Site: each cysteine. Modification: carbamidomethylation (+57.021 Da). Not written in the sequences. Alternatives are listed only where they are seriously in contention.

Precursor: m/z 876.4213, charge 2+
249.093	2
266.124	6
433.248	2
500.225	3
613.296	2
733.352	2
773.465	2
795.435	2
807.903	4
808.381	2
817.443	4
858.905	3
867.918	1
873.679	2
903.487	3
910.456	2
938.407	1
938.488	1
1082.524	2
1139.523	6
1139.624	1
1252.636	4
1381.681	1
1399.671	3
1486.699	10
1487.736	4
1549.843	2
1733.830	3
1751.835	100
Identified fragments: parent = 1751.84; y14 = 1486.70; b2 = 266.12; y11 = 1139.52; y15 2+ = 807.90; y12 = 1252.64; b4 = 500.23; y13 = 1399.67; y7 = 795.44; y4 = 433.25; y8 = 910.46; y10 = 1082.52; parent-NH3 2+ = 867.92; y13-H2O = 1381.68
Possible sequences:
* HQSFIGGDDFKSGQTK (0.99)
Error: +0.3 ppm | Matched intensity: 80% | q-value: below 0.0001

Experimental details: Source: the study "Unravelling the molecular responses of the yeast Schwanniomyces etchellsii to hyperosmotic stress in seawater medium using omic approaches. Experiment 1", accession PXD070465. Cells lysed, protein cleaned on 1D SDS-PAGE gel, trypsin digestion; nanoLC C18, 45 min gradient, TripleTOF 6600plus in SWATH mode, spectral library from gel slices. Protein cleavage by trypsin. The instrument in this experiment was TripleTOF 6600+.